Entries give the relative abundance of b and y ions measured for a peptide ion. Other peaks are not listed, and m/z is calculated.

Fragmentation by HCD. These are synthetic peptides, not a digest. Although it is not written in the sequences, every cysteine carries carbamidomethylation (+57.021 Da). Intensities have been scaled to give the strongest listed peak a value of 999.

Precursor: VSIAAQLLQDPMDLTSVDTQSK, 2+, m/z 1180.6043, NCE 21
(147.113, 33) = y1
(234.145, 192) = y2
(300.192, 31) = b3
(362.203, 113) = y3
(371.229, 74) = b4
(442.266, 88) = b5
(463.251, 216) = y4
(570.325, 270) = b6
(578.278, 961) = y5
(677.346, 163) = y6
(683.409, 544) = b7
(764.378, 379) = y7
(796.493, 374) = b8
(839.404, 19) = y15++
(865.426, 323) = y8
(895.946, 18) = y16++
(924.551, 486) = b9
(959.975, 134) = y17++
(978.510, 149) = y9
(995.494, 125) = y18++
(1031.012, 105) = y19++
(1039.578, 740) = b10
(1087.554, 49) = y20++
(1093.537, 149) = y10
(1224.578, 16) = y11
(1267.672, 56) = b12
(1321.630, 999) = y12
(1382.698, 48) = b13
(1436.657, 897) = y13
(1495.782, 85) = b14
(1564.716, 449) = y14
(1596.830, 101) = b15
(1677.800, 380) = y15
(1683.862, 25) = b16
(1782.931, 114) = b17
(1790.884, 155) = y16
(1897.958, 24) = b18
(1918.943, 41) = y17
(1999.005, 23) = b19

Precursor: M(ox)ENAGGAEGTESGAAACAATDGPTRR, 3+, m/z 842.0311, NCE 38
(175.119, 248) = y1
(277.085, 334) = b2
(293.675, 278) = y5++
(331.220, 8) = y2
(391.128, 276) = b3
(401.712, 10) = y7++
(432.268, 7) = y3
(462.165, 98) = b4
(472.749, 17) = y9++
(519.187, 35) = b5
(529.320, 13) = y4
(552.764, 23) = y10++
(576.208, 8) = b6
(586.342, 999) = y5
(588.283, 28) = y11++
(623.802, 32) = y12++
(647.245, 11) = b7
(659.320, 34) = y13++
(687.831, 74) = y14++
(701.369, 8) = y6
(731.347, 192) = y15++
(795.868, 82) = y16++
(846.392, 69) = y17++
(873.454, 10) = y8
(874.903, 386) = y18++
(939.424, 189) = y19++
(974.943, 98) = y20++
(1003.453, 201) = y21++
(1031.964, 385) = y22++
(1067.483, 168) = y23++
(1124.504, 112) = y24++
(1189.025, 23) = y25++
(1246.596, 11) = y12

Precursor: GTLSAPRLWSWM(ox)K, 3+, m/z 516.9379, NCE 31
(147.113, 89) = y1
(159.076, 164) = b2
(272.160, 11) = b3
(294.148, 86) = y2
(359.193, 12) = b4
(433.715, 3) = y6++
(480.228, 23) = y3
(535.293, 10) = b10++
(560.292, 281) = y8++
(567.260, 50) = y4
(595.811, 269) = y9++
(639.327, 999) = y10++
(695.869, 432) = y11++
(753.339, 14) = y5
(866.423, 6) = y6
(1069.579, 13) = b10
(1119.577, 16) = y8
(1190.614, 4) = y9

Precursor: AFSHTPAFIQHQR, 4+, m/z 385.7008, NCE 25
(175.119, 186) = y1
(219.113, 166) = b2
(220.622, 160) = y3++
(284.651, 39) = y4++
(303.178, 250) = y2
(321.156, 35) = b6++
(332.851, 184) = y8+++
(341.193, 154) = y5++
(412.220, 491) = y10+++
(414.727, 318) = y6++
(440.236, 691) = y3
(441.230, 999) = y11+++
(443.204, 31) = b4
(450.246, 260) = y7++
(490.253, 710) = y12+++
(498.772, 793) = y8++
(549.296, 652) = y9++
(568.295, 939) = y4
(617.826, 30) = y10++
(641.304, 244) = b6
(661.342, 38) = y11++
(681.379, 281) = y5
(828.448, 168) = y6
(899.485, 113) = y7
(996.537, 47) = y8

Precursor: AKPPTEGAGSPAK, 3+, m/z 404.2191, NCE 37
(147.113, 377) = y1
(158.105, 24) = y3++
(200.139, 264) = b2
(218.150, 252) = y2
(297.192, 136) = b3
(315.203, 999) = y3
(402.235, 154) = y4
(457.733, 66) = y10++
(459.256, 367) = y5
(495.293, 16) = b5
(506.259, 57) = y11++
(530.293, 114) = y6
(587.315, 316) = y7
(681.357, 54) = b7
(716.357, 104) = y8
(817.405, 89) = y9
(896.447, 38) = b10
(914.458, 78) = y10

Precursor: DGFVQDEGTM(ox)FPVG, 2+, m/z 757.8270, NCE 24
(173.056, 22) = b2
(175.108, 27) = y2
(272.160, 999) = y3
(320.124, 411) = b3
(419.229, 176) = y4
(547.251, 72) = b5
(662.278, 59) = b6
(724.333, 73) = y7
(791.321, 91) = b7
(949.390, 56) = b9
(968.403, 51) = y9
(1096.425, 306) = b10
(1243.494, 404) = b11

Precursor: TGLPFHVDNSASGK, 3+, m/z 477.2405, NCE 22
(147.113, 29) = y1
(159.076, 91) = b2
(204.134, 17) = y2
(272.160, 85) = b3
(449.235, 14) = y5
(457.720, 84) = y9++
(531.254, 46) = y10++
(563.278, 12) = y6
(579.781, 999) = y11++
(636.323, 193) = y12++
(664.833, 218) = y13++
(678.305, 28) = y7
(752.409, 11) = b7
(777.374, 34) = y8
(914.433, 28) = y9

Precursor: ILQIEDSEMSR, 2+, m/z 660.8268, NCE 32
(175.119, 129) = y1
(227.175, 291) = b2
(262.151, 82) = y2
(355.234, 363) = b3
(393.191, 117) = y3
(522.234, 81) = y4
(604.285, 28) = y10++
(609.266, 396) = y5
(724.293, 409) = y6
(853.336, 956) = y7
(966.420, 999) = y8
(1094.478, 489) = y9
(1207.562, 125) = y10

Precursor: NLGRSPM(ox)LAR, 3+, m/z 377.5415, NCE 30
(175.119, 384) = y1
(228.134, 61) = b2
(246.156, 186) = y2
(302.168, 68) = y5++
(345.684, 24) = y6++
(359.240, 327) = y3
(423.734, 72) = y7++
(452.245, 999) = y8++
(506.276, 79) = y4
(508.787, 254) = y9++
(528.289, 16) = b5
(603.328, 59) = y5

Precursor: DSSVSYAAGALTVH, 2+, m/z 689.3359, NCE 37
(156.077, 999) = y1
(203.066, 131) = b2
(255.145, 333) = y2
(290.098, 123) = b3
(356.193, 298) = y3
(370.208, 8) = y8++
(389.167, 42) = b4
(469.277, 130) = y4
(476.199, 50) = b5
(540.314, 48) = y5
(597.336, 175) = y6
(668.373, 177) = y7
(739.410, 143) = y8
(902.473, 68) = y9
(989.505, 130) = y10
(1088.573, 10) = y11

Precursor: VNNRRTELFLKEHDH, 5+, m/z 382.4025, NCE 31
(156.077, 999) = y1
(204.585, 36) = y3++
(271.104, 210) = y2
(309.156, 26) = y7+++
(333.154, 78) = y5++
(371.209, 39) = b6++
(389.696, 57) = y6++
(408.163, 147) = y3
(435.731, 470) = b7++
(492.273, 114) = b8++
(537.205, 162) = y4
(565.807, 34) = b9++
(622.349, 30) = b10++
(665.300, 89) = y5

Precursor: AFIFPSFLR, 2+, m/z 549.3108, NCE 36
(175.119, 142) = y1
(219.113, 633) = b2
(288.203, 18) = y2
(310.182, 177) = y5++
(332.197, 104) = b3
(383.716, 16) = y6++
(435.271, 40) = y3
(522.303, 119) = y4
(619.356, 999) = y5
(766.425, 623) = y6
(879.509, 344) = y7
(1026.577, 5) = y8